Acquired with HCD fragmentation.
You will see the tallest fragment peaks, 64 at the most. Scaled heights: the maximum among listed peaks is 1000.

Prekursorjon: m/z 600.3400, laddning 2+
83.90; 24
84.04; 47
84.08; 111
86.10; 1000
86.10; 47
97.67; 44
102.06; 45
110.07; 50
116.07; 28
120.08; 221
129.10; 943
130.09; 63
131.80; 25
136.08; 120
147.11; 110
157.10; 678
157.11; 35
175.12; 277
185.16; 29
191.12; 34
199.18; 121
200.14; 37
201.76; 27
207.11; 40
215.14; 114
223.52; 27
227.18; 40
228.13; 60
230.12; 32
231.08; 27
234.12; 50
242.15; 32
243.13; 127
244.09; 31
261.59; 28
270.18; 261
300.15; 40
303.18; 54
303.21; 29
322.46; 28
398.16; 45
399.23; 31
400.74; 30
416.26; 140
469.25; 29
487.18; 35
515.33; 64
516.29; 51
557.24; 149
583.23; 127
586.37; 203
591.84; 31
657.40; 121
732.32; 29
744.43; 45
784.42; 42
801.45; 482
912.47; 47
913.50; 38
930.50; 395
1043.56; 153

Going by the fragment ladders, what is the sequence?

Precursor m/z 600.3400 at 2+ works out to 1198.665 Da neutral mass.

Take water plus a proton (19.018) as the start and read the y series from the C-terminus:
y1 175.12: +156.10 = R
y2 303.18: +128.06 = Q
y3 416.26: +113.08 = L/I
y4 515.33: +99.07 = V
y5 586.37: +71.04 = A
y6 657.40: +71.03 = A
y7 744.43: +87.03 = S
y8 801.45: +57.02 = G
y9 930.50: +129.05 = E
From the final y ion to the whole peptide (MH+): 269.17 = perhaps L/I + R (order unknown)

Beginning at a proton (1.007), read the b ions from the N-terminus:
b 157.10: +156.09 = perhaps R, or G + V (order unknown)
b 270.18: +113.08 = L/I
b 784.42: +514.24 = a gap, left open
Step from the final b ion to the whole peptide (MH+ - H2O): 397.24 = a gap, left open

Putting the steps together: (156.09 Da)LEGSAAVLQR. This is not a full sequence. Mass does not tell L from I, so L stands for either.

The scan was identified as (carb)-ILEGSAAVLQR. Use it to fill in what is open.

156.09 = (carb)-I (calculated 156.090)
Peptide mass: 1198.667 Da (calculated).

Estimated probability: 99%
Identified fragments: immonium E-H2O at 84.04; immonium L/I at 86.10; immonium E at 102.06; a1 at 129.10; b1 at 157.10; y1-H2O at 157.11; y1 at 175.12; internal LE-CO at 215.14; internal SAA at 230.12; internal LQ at 242.15; internal LE at 243.13; b2 at 270.18; internal LEG at 300.15; y2 at 303.18; y3 at 416.26; y4 at 515.33; y5 at 586.37; y6 at 657.40; y7 at 744.43; b8 at 784.42; y8 at 801.45; y9 at 930.50